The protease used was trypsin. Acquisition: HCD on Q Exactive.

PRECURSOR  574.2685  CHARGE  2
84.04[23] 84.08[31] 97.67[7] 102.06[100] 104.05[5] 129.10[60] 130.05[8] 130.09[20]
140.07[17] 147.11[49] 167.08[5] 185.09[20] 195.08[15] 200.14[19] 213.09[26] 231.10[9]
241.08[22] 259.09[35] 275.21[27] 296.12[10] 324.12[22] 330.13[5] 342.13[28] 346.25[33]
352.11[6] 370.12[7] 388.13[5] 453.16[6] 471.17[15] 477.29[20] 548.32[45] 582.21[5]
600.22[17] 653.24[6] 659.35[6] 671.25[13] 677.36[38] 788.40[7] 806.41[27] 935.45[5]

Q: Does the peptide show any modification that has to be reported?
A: Yes, the peptide has cyclisation to pyroglutamate on the N-terminus.

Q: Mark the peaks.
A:
y1 +K: 147.11
y2 +K: 275.21
y3 +A: 346.25
y4 +M: 477.29
y5 +A: 548.32
y6 +E: 677.36
y7 +E: 806.41
y8 +E: 935.45
b2 +[Gln->pyro-Glu]-QT: 213.09
b3 +E: 342.13
b4 +E: 471.17
b5 +E: 600.22
b6 +A: 671.25
y1-H2O: 129.10
y1-NH3: 130.09
y6-H2O: 659.35
y7-H2O: 788.40
b2-H2O: 195.08
b3-H2O: 324.12
b4-H2O: 453.16
b5-H2O: 582.21
b6-H2O: 653.24
a1: 84.04
a2: 185.09
internal AK: 200.14
internal TE: 231.10
internal EE-H2O: 241.08
internal EE: 259.09
internal EEA: 330.13
internal EEE-H2O: 370.12
internal EEE: 388.13
K-NH3 immonium: 84.08
E immonium: 102.06
M immonium: 104.05

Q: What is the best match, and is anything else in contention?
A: [Gln->pyro-Glu]-QTEEEAMAKK (confidence 99%)

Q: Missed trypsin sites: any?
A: The enzyme failed to cut after K9, giving a count of 1.

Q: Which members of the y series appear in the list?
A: y1, y2, y3, y4, y5, y6, y7 and y8.

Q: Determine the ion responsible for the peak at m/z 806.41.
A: m/z 806.41, ion y7, the last 7 residues (EEAMAKK), charge 1+.